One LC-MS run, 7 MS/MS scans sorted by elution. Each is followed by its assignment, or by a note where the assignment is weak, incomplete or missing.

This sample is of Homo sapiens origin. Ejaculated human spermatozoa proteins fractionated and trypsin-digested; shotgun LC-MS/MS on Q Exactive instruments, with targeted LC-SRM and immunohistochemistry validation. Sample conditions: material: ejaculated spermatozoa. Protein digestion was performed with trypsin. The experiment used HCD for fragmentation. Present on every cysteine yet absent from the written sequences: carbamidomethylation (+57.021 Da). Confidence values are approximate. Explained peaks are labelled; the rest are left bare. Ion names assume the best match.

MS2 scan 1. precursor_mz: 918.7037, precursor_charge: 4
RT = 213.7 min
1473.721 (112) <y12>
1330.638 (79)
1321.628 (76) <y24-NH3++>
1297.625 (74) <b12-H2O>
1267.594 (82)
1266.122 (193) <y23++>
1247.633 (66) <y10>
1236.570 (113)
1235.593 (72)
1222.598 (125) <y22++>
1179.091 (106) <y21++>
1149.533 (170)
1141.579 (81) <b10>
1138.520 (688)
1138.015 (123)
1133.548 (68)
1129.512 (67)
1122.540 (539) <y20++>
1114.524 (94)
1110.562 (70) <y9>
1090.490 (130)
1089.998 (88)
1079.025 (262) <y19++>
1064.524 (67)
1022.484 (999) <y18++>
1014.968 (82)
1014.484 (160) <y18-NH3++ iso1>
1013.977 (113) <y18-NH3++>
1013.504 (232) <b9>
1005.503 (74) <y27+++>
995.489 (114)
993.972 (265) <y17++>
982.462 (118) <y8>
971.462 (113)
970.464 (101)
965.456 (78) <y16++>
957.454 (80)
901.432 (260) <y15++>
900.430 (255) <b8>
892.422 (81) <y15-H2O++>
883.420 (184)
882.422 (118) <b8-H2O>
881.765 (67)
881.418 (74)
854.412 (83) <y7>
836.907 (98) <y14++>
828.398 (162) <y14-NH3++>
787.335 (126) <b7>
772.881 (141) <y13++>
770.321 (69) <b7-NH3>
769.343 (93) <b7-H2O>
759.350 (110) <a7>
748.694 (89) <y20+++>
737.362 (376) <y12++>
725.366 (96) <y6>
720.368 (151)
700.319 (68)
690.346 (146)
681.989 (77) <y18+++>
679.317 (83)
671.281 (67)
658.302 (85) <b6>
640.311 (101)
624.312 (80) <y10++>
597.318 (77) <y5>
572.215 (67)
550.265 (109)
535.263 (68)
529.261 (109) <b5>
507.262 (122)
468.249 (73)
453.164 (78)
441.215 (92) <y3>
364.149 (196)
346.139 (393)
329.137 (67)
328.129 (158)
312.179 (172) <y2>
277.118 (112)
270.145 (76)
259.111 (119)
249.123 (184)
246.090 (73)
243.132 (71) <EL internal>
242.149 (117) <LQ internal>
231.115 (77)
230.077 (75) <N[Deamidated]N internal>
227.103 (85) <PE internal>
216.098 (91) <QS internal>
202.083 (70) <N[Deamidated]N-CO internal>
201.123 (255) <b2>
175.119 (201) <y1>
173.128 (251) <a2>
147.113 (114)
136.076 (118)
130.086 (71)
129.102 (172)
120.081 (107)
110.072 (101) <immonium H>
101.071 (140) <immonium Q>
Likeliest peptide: LSN[Deamidated]NVEELLQSSLSLGGQEQAPEHKQEQGVEHR 50%; else LSNN[Deamidated]VEELLQSSLSLGGQEQAPEHKQEQGVEHR 50%
The peaks do not settle the modification site.
Precursor neutral mass: 3670.786 Da

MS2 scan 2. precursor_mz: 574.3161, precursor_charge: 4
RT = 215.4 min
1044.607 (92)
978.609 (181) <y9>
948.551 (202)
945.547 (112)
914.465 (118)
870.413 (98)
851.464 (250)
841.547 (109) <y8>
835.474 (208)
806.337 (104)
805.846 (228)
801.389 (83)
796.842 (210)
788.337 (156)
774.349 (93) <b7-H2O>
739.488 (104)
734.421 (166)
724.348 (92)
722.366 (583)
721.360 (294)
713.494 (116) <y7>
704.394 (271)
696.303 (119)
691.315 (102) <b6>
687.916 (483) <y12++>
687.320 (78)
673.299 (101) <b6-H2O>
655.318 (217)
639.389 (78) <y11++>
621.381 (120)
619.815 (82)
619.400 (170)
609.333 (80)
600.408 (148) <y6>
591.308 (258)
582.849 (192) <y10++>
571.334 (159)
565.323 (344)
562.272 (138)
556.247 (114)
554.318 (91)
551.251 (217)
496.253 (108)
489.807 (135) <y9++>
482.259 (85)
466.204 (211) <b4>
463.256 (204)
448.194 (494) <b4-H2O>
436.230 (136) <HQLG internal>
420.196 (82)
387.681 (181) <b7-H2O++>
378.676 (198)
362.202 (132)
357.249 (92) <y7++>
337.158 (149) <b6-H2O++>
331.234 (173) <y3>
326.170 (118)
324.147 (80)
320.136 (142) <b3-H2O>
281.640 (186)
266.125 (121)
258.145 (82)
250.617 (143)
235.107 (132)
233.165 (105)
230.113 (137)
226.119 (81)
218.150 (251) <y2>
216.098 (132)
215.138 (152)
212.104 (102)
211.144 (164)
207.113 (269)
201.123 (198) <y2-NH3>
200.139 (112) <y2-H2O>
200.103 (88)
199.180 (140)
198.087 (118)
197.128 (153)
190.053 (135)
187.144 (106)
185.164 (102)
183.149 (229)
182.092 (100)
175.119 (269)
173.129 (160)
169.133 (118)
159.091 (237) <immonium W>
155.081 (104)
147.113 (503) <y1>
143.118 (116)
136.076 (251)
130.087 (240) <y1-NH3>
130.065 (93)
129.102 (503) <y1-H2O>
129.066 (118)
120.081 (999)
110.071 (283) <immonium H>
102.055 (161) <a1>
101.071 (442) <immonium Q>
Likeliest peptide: EAHQPQTQPLWHQLGLVLAK 99%
Modifications: none | Molecular formula: C105H164N30O28 | Precursor neutral mass: 2293.235 Da

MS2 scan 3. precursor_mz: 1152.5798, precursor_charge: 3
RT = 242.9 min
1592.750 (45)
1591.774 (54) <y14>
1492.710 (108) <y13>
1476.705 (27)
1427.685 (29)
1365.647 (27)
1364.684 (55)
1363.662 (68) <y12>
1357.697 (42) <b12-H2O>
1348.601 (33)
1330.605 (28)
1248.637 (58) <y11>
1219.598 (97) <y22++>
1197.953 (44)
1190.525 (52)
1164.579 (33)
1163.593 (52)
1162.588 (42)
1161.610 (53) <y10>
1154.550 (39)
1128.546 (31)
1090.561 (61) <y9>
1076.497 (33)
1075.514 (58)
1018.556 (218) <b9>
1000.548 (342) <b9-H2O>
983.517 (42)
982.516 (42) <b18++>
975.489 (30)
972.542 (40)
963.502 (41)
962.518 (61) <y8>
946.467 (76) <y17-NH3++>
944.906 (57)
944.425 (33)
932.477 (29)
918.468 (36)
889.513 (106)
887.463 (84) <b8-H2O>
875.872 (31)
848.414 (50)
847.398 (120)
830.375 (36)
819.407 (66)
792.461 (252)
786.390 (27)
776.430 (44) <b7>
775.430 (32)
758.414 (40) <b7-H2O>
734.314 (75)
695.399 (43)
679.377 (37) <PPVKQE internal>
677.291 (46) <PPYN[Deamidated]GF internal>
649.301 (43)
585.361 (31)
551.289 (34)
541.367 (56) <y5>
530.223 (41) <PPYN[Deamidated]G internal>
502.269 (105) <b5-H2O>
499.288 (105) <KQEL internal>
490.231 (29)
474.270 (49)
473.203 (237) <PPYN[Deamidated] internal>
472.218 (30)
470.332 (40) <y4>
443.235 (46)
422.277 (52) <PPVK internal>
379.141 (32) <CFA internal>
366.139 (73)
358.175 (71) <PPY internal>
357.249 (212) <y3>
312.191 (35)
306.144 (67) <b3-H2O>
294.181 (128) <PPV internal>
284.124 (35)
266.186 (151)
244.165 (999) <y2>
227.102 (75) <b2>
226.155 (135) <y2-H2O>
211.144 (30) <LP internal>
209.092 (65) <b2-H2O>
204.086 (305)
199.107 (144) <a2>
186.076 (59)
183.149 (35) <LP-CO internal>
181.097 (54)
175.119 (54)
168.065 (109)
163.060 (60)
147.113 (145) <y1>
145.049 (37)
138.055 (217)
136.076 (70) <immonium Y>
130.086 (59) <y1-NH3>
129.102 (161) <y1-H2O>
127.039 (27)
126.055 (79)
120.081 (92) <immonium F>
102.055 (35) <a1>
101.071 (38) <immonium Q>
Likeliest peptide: EPPPVKQELPPYN[Deamidated]GFGLVEDSAQNCFALIPK 98%
Modifications: deamidation on N13 | Molecular formula: C158H239N37O48S | Precursor neutral mass: 3454.718 Da

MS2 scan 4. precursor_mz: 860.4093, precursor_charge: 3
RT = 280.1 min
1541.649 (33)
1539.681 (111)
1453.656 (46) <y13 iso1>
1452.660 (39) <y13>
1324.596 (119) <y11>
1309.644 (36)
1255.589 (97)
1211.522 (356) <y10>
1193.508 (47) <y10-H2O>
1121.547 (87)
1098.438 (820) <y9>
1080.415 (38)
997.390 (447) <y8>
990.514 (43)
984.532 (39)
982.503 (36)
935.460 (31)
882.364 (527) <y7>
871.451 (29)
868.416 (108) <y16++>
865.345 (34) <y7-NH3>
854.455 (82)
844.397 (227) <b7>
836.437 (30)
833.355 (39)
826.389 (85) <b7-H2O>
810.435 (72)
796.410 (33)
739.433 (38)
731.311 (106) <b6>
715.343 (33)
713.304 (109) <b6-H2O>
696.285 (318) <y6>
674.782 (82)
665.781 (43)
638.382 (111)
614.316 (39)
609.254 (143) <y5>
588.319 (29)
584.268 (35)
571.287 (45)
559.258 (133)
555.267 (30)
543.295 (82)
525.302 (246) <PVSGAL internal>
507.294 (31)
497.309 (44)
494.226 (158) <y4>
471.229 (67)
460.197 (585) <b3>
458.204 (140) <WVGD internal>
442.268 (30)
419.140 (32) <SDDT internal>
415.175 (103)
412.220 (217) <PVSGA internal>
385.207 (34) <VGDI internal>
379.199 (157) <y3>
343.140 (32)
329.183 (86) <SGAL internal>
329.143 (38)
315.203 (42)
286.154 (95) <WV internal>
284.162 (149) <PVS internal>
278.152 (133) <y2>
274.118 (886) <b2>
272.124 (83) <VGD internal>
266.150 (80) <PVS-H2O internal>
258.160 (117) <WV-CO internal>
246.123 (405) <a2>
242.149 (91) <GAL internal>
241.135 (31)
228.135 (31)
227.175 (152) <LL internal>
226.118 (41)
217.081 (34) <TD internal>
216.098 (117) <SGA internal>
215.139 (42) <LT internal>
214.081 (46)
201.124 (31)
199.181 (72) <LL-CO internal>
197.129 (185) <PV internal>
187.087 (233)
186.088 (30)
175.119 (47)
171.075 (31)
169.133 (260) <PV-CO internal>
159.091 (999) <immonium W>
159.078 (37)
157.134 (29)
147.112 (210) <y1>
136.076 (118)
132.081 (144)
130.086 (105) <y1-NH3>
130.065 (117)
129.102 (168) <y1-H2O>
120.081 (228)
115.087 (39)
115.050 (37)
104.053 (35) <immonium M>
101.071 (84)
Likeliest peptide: SWWVGDIPVSGALLTDWSDDTMK 99%
Modifications: none | Molecular formula: C117H171N27O37S | Precursor neutral mass: 2578.206 Da

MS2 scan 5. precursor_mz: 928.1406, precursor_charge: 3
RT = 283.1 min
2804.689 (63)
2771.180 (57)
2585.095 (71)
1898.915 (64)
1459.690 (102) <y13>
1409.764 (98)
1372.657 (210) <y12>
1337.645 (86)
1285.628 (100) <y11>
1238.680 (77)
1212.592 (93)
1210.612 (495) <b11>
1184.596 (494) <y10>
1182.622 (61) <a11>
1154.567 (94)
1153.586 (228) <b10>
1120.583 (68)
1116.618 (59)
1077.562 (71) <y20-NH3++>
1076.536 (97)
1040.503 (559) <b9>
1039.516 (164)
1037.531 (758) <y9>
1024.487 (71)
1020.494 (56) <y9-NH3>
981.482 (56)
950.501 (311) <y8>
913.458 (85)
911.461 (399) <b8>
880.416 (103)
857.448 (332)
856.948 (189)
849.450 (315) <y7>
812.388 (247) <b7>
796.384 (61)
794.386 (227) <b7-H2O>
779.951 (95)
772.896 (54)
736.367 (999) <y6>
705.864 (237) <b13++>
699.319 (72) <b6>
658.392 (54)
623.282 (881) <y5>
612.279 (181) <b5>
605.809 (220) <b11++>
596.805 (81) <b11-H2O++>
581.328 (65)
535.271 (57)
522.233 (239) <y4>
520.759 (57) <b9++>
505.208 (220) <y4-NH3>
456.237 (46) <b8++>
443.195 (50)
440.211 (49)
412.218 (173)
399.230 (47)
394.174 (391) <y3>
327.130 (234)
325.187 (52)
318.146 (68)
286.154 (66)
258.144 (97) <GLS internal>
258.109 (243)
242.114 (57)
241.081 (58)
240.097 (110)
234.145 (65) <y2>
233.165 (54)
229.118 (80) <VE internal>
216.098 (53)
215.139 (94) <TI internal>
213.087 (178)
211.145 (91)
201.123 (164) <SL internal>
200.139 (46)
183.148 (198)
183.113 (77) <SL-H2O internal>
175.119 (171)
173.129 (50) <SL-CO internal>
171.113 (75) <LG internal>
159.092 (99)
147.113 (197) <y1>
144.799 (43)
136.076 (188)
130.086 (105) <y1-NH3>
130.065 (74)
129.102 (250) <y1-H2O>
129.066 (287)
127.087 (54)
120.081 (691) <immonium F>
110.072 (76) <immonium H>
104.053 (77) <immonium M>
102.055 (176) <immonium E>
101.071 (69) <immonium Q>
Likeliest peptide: MTHLESLVELGLSSTFSTILTQCSK 99%
Modifications: only the fixed ones | Molecular formula: C120H200N30O41S2 | Precursor neutral mass: 2781.400 Da

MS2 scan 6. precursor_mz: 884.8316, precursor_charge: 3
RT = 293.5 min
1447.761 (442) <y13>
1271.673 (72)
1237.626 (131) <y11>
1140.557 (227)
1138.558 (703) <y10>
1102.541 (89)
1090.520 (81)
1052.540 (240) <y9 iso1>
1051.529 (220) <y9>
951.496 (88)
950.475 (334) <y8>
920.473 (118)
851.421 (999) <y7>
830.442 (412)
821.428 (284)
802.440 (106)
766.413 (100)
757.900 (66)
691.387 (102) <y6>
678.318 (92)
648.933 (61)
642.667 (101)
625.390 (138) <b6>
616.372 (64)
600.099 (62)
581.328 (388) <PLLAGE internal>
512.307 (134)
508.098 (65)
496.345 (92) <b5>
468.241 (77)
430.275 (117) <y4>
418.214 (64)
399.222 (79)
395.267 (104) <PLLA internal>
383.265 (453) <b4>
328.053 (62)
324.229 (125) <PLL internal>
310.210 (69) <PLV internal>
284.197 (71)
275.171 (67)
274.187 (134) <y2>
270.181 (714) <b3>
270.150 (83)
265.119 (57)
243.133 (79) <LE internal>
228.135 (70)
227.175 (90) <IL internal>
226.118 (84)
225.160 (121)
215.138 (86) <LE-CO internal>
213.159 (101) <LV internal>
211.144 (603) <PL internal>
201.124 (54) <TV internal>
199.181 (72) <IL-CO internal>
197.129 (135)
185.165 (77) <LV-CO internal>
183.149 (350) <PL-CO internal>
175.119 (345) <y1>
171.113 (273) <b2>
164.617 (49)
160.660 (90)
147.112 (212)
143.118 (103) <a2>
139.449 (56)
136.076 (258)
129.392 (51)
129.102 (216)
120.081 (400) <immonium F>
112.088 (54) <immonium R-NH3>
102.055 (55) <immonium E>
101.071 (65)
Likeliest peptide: GLVILEPLLAGEPLVSTVCNFGVVR 99%
Modifications: only the fixed ones | Molecular formula: C121H202N30O34S | Precursor neutral mass: 2651.473 Da

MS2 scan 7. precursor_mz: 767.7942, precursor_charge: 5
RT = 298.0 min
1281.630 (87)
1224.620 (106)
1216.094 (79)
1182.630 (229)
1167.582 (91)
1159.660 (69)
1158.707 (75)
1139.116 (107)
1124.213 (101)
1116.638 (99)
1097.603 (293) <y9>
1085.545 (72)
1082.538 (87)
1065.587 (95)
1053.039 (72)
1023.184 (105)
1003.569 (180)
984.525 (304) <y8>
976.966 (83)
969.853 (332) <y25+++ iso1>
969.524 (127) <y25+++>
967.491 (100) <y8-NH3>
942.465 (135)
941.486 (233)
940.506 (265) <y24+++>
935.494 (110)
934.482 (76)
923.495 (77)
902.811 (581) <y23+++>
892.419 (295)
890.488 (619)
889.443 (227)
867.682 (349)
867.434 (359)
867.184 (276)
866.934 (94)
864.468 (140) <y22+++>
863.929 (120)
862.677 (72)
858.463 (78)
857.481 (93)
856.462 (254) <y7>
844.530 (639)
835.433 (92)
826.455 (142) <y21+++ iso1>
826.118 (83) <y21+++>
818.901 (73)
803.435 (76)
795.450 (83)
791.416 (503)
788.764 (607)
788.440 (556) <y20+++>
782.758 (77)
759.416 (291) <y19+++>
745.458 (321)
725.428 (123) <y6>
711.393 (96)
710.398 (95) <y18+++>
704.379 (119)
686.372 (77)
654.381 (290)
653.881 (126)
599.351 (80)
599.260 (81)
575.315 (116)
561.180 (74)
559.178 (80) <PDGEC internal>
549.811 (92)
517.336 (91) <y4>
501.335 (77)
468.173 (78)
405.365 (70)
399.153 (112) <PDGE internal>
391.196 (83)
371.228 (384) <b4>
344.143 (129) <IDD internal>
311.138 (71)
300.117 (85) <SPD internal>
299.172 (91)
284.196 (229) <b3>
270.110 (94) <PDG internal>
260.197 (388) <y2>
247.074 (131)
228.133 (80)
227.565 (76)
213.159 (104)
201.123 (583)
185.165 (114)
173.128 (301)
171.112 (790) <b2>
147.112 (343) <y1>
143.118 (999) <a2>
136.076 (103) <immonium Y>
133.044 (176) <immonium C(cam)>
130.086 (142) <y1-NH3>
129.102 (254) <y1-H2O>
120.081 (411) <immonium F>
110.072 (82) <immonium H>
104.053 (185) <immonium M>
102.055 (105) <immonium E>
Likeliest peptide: AVISPDGECSIDDLSFYVNRLSSLVIQMAHKEIK 99%
Modifications: only the fixed ones | Molecular formula: C168H272N44O54S2 | Precursor neutral mass: 3833.935 Da